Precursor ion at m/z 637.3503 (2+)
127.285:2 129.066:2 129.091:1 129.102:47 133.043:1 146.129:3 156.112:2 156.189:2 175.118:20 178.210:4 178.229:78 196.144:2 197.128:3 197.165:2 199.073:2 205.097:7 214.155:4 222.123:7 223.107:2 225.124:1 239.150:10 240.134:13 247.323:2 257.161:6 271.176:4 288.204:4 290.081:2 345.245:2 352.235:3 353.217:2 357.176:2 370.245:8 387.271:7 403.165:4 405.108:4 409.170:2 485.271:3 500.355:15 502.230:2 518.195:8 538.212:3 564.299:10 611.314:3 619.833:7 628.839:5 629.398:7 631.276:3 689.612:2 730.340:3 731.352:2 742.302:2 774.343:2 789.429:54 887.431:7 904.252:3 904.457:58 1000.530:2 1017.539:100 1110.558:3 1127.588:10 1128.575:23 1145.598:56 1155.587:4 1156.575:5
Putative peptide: KQLDC[Carbamidomethyl]ELVIR
Conf.: 0.50
Not ruled out: KQLDC[Carbamidomethyl]EIVIR (0.50)
Fragment assignments, assuming the first: immonium C(cam) at 133.043 | y1 at 175.118 | b2-H2O at 239.150 | b2-NH3 at 240.134 | b2 at 257.161 | y2-NH3 at 271.176 | y2 at 288.204 | internal C[Carbamidomethyl]E at 290.081 | b3-H2O at 352.235 | b3-NH3 at 353.217 | internal QLD at 357.176 | b3 at 370.245 | y3 at 387.271 | internal C[Carbamidomethyl]EL at 403.165 | internal DC[Carbamidomethyl]E at 405.108 | b4 at 485.271 | y4 at 500.355 | internal C[Carbamidomethyl]ELV at 502.230 | internal LDC[Carbamidomethyl]E at 518.195 | y9-H2O++ at 564.299 | precursor-NH3++ at 628.839 | y5 at 629.398 | b6 at 774.343 | y6 at 789.429 | b7 at 887.431 | y7 at 904.457 | y8 at 1017.539 | y9-H2O at 1127.588 | y9-NH3 at 1128.575 | y9 at 1145.598

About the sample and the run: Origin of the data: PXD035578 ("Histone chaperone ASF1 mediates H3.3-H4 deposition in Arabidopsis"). Origin (species): Arabidopsis thaliana. Experimental condition: strain: Col-0; method: IP-MS, 140 min gradient, Orbitrap. The peptides result from digestion with trypsin. Precursors were fragmented using HCD.